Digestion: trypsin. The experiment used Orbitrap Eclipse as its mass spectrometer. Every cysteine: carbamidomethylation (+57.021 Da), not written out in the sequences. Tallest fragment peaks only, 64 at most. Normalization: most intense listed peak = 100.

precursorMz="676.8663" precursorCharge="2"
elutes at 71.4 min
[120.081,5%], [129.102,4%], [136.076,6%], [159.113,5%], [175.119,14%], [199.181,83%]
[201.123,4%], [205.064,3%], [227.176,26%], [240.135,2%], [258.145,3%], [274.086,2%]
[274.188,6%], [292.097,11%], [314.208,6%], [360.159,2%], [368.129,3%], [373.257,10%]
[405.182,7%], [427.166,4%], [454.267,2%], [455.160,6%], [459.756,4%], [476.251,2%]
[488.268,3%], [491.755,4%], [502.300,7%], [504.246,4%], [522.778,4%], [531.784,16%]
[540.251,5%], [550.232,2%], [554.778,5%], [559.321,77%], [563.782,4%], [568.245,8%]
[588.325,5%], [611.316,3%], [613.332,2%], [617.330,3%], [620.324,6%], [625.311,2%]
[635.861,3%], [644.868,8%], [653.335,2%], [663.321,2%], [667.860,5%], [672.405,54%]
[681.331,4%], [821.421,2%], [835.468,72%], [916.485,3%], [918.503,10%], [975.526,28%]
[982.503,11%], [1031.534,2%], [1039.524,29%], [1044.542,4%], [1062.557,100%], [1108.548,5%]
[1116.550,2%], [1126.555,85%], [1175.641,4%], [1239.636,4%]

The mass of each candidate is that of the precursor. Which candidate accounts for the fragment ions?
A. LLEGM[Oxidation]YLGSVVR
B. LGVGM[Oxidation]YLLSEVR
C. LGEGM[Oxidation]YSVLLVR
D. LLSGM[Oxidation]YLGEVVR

Candidate D: LLSGM[Oxidation]YLGEVVR.

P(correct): 95%
Peak labels:
ion	m/z
y1 +R	175.119
y2 +V	274.188
y3 +V	373.257
y4 +E	502.300
y5 +G	559.321
y6 +L	672.405
y7 +Y	835.468
y8 +M[Oxidation]	982.503
y8^2+	491.755
y9 +G	1039.524
y10 +S	1126.555
y10^2+	563.782
y11 +L	1239.636
y11^2+	620.324
b2 +LL	227.176
b3 +S	314.208
b6 +GM[Oxidation]Y	681.331
y8-CH4SO	918.503
y8-CH4SO^2+	459.756
y9-CH4SO	975.526
y10-CH4SO	1062.557
y10-H2O	1108.548
y10-CH4SO^2+	531.784
y10-H2O^2+	554.778
y11-CH4SO	1175.641
y11-CH4SO^2+	588.325
y11-H2O^2+	611.316
b5-CH4SO	454.267
b6-CH4SO	617.330
b6-H2O	663.321
b9-CH4SO	916.485
a2	199.181
a6	653.335
precursor-CH4SO^2+	644.868
precursor-H2O^2+	667.860
int. LS	201.123
int. GM[Oxidation]	205.064
int. LSG-H2O	240.135
int. LSG	258.145
int. SGM[Oxidation]-H2O	274.086
int. SGM[Oxidation]	292.097
int. GM[Oxidation]Y	368.129
int. LSGM[Oxidation]	405.182
int. SGM[Oxidation]Y	455.160
immonium Y	136.076